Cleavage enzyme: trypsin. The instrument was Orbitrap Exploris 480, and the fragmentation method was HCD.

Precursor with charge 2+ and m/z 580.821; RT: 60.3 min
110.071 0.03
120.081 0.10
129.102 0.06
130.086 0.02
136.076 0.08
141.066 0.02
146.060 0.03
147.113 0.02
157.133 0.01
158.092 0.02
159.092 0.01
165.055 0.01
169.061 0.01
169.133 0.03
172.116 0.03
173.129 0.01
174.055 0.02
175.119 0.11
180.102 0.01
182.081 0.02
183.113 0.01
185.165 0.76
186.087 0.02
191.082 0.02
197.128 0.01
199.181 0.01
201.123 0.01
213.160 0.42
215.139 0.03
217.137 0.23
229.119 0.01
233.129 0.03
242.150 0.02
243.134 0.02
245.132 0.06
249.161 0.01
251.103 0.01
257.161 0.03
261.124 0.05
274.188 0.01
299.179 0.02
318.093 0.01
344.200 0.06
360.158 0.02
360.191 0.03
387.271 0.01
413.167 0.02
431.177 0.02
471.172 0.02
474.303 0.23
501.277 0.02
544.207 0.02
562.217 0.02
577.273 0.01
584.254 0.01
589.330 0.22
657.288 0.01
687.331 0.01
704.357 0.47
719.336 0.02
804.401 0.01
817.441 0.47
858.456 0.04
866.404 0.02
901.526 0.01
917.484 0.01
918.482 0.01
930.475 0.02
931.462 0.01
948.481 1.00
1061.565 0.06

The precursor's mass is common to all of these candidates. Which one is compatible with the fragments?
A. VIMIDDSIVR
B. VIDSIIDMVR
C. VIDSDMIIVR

(A)
Matching b and y ions: 12 for A, 5 for B and 6 for C.

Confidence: 99%
Peaks accounted for: 948.481 y8; 185.165 a2; 704.357 y6; 817.441 y7; 213.160 b2; 474.303 y4; 217.137 internal IM-CO; 589.330 y5; 175.119 y1; 245.132 internal IM; 1061.565 y9; 344.200 b3; 257.161 y2-NH3; 930.475 y8-H2O; 431.177 internal IDDS; 158.092 y1-NH3; 360.158 internal MID; 274.188 y2; 931.462 y8-NH3; 229.119 internal ID; 318.093 internal DDS; 387.271 y3; 201.123 internal SI; 687.331 b6; 173.129 internal SI-CO; 183.113 internal SI-H2O